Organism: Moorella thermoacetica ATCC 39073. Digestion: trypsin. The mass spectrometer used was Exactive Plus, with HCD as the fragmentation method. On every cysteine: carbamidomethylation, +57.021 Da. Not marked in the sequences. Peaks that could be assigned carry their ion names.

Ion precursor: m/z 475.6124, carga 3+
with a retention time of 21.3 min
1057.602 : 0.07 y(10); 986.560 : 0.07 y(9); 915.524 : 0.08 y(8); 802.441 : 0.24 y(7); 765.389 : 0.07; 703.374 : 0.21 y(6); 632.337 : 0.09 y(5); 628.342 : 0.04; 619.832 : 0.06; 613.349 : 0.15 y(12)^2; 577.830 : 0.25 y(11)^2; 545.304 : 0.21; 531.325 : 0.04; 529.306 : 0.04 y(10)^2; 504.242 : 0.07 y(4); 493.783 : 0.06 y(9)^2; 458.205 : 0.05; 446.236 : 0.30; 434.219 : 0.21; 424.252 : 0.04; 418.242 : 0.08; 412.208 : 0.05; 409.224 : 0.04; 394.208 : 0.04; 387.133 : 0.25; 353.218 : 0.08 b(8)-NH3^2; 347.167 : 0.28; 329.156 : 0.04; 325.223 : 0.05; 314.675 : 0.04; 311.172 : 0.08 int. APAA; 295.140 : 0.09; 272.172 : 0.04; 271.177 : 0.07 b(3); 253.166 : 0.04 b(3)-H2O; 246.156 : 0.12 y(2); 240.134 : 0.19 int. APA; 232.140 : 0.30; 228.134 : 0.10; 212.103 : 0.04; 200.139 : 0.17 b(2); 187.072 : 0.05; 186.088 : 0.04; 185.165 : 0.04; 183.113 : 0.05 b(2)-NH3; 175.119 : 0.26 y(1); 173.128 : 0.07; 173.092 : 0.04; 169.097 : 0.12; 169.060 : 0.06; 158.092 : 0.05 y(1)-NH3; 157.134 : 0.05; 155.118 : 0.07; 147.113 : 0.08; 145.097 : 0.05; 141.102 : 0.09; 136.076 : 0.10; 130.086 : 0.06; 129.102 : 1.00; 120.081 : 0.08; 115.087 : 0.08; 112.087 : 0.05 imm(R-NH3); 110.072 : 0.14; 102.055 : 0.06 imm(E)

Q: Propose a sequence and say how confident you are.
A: AKAPAAIVAKEEAR - 99%

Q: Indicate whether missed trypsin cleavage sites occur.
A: 2; cleavage was missed after K2 and K10.

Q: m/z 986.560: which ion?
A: At m/z 986.560 the ion is y(9), which denotes the last 9 residues (AIVAKEEAR), charge 1+.

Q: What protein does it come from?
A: Valine--tRNA ligase (valS, Q2RL27), residues 847 to 860; the same sequence is also encoded elsewhere (other genes: 1).

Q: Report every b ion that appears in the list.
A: b2 and b3.